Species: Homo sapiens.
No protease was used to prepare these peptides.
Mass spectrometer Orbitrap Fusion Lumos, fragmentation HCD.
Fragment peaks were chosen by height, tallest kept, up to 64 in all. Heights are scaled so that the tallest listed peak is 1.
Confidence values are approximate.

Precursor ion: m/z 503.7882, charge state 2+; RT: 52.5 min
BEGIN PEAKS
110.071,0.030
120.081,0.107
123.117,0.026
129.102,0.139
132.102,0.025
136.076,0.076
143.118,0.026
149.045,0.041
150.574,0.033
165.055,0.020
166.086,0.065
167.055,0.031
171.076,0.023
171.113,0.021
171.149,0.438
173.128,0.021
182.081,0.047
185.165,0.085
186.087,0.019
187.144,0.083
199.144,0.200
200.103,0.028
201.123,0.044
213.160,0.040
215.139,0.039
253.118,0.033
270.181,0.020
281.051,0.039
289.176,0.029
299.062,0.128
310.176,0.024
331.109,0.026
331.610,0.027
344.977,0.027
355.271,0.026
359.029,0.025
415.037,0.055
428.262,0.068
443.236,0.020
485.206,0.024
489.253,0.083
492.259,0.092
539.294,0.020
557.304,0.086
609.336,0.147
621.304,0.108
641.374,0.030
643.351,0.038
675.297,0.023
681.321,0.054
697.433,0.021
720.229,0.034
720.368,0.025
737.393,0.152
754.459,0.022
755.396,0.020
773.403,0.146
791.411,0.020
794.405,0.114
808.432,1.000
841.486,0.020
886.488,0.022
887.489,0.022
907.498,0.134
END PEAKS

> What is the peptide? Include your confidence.
VVAQSRISF
Assignment confidence: 99%

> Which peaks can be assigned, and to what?
- y1, 166.086
- y2, 253.118
- y5, 609.336
- y6, 737.393
- y7, 808.432
- y8, 907.498
- b2, 199.144
- b3, 270.181
- b6, 641.374
- b7, 754.459
- b8, 841.486
- y6-NH3, 720.368
- y7-NH3, 791.411
- a2, 171.149
- int VA-CO, 143.118
- int VA, 171.113
- int IS-CO, 173.128
- int AQ, 200.103
- int IS, 201.123
- int AQSR, 443.236
- immonium F, 120.081

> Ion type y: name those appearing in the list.
y1, y2, y5, y6, y7 and y8.